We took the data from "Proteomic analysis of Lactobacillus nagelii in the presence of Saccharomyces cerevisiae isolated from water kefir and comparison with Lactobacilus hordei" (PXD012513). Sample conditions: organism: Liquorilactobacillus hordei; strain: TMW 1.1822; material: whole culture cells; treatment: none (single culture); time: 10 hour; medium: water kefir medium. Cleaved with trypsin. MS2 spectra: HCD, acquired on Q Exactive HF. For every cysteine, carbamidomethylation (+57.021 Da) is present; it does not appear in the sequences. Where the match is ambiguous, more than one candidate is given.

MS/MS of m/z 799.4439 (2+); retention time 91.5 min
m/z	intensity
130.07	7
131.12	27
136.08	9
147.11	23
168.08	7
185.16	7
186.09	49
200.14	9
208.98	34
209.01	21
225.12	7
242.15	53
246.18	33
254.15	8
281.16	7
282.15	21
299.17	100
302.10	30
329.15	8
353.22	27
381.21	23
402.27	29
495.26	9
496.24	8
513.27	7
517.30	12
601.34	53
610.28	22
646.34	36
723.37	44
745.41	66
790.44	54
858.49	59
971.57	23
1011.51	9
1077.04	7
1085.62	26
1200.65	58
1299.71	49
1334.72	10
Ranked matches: {"QGIVDNLIVEDGVVK": "99%"}
Modified residues: none
Elemental formula: C70H120N18O24
Share of listed intensity explained: 73%
Bonds covered: 12 of 14
Species: Liquorilactobacillus hordei
Marked peaks: 147.11 y1 | 168.08 b2-H2O | 186.09 b2 | 246.18 y2 | 281.16 b3-H2O | 282.15 b3-NH3 | 299.17 b3 | 302.10 internal EDG | 381.21 b4-NH3 | 402.27 y4 | 495.26 b5-H2O | 496.24 b5-NH3 | 513.27 b5 | 517.30 y5 | 610.28 b6-NH3 | 646.34 y6 | 723.37 b7-NH3 | 745.41 y7 | 790.44 precursor-H2O^2 | 858.49 y8 | 971.57 y9 | 1085.62 y10 | 1200.65 y11 | 1299.71 y12